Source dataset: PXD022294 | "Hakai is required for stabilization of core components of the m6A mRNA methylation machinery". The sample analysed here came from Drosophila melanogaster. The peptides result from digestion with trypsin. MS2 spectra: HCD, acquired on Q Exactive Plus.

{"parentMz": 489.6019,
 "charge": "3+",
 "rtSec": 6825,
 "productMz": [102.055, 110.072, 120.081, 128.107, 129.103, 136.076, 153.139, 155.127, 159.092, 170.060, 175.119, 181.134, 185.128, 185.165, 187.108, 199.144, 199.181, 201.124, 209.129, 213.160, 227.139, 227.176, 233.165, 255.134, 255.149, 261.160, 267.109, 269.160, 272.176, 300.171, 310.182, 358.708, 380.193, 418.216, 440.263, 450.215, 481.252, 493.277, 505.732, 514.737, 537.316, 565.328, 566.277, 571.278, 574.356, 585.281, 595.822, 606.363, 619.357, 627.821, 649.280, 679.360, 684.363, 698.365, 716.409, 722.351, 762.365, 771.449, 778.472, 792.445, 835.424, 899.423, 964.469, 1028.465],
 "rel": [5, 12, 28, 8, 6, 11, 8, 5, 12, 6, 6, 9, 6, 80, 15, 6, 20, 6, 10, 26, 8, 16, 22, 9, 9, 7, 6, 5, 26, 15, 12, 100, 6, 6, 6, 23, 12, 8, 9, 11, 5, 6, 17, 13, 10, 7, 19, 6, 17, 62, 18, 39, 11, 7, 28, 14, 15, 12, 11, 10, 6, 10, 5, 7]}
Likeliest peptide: VILLEHIVM(ox)C(nem)R
Confidence: confident, 99%
Chemical formula: C65H111N17O17S2 | Theoretical neutral mass: 1465.7785 Da | Mass error: +3.6 ppm | Share of listed intensity explained: 39% | Bond coverage: 8 of 10 | Protein: MAU2 chromatid cohesion factor homolog (Mau2, Q9VFC0) | Position in protein: 331-341 | Observed mass: 1465.784 Da | Stretches of unproven order: V8-C10
Matched peaks: 102.06 -> imm. E, 110.07 -> imm. H, 175.12 -> y1, 185.17 -> a2, 213.16 -> b2, 380.19 -> int LEH, 418.22 -> y6-CH4SO++, 450.22 -> y6++, 493.28 -> int LLEH, 505.73 -> y7-H2O++, 514.74 -> y7++, 571.28 -> y8++, 585.28 -> y4-CH4SO, 595.82 -> y9-CH4SO++, 627.82 -> y9++, 649.28 -> y4, 684.36 -> y10++, 698.37 -> y5-CH4SO, 762.37 -> y5, 835.42 -> y6-CH4SO, 899.42 -> y6, 964.47 -> y7-CH4SO, 1028.47 -> y7